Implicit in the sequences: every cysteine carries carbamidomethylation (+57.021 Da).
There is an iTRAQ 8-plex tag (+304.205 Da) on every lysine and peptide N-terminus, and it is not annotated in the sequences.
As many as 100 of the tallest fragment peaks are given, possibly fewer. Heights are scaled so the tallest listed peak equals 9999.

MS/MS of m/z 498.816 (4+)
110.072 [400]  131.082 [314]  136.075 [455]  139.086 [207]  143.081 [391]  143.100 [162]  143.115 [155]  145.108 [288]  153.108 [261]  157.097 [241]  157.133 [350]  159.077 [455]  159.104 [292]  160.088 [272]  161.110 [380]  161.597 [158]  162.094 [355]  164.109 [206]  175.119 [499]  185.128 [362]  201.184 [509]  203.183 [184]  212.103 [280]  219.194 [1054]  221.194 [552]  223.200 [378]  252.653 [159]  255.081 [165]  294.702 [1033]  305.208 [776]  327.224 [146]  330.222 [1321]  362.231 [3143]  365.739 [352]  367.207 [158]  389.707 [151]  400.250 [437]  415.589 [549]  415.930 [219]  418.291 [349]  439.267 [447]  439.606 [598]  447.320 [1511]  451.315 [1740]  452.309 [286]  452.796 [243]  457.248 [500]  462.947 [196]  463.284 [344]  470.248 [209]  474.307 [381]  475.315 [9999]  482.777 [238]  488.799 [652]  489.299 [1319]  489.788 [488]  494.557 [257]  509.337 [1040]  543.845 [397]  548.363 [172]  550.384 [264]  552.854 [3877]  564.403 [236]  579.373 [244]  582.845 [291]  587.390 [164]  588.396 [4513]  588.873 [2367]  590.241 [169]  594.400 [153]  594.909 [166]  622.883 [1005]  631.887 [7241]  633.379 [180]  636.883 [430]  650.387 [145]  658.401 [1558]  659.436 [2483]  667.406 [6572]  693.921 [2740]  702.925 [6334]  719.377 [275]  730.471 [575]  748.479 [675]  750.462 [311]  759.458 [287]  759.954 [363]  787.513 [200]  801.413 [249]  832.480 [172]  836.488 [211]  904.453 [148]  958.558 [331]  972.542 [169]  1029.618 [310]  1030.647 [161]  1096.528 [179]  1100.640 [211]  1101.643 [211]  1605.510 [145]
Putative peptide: GIIAASASLRPSLK (99%)
Modified residues: only the fixed ones
Formula: C75[13C]14H158N24[15N]2O24
Protein: Uncharacterized protein (PTTT1_LOCUS25878, A0A8J9X7E1)
Species: Phaeodactylum tricornutum
Observed mass: 1991.235 Da
Order not shown by the fragments: S6-A7, P11-S12
Fragment assignments:
475.315 b2
631.887 y9^2+
667.406 y10^2+
702.925 y11^2+
588.396 b3
552.854 y7^2+
362.231 b1
693.921 y11-H2O^2+
659.436 b4
451.315 y1
658.401 y10-H2O^2+
447.320 a2
509.337 y6^2+
622.883 b10^2+
748.479 y4
730.471 b5
159.077 int AS
543.845 y7-H2O^2+
143.081 int AA
759.954 y12^2+ M+1
185.128 int IA
365.739 y4-H2O^2+
157.133 int IA-CO
131.082 int AS-CO
750.462 y12-H2O^2+
759.458 y12^2+
494.557 parent-NH3^4+
579.373 y8-H2O^2+
452.796 y5^2+
564.403 y2

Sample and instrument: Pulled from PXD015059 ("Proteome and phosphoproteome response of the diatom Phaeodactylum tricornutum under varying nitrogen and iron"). This one is from Phaeodactylum tricornutum. Sample details: material: cells. The digesting enzyme was trypsin. MS instrument: LTQ Orbitrap Velos.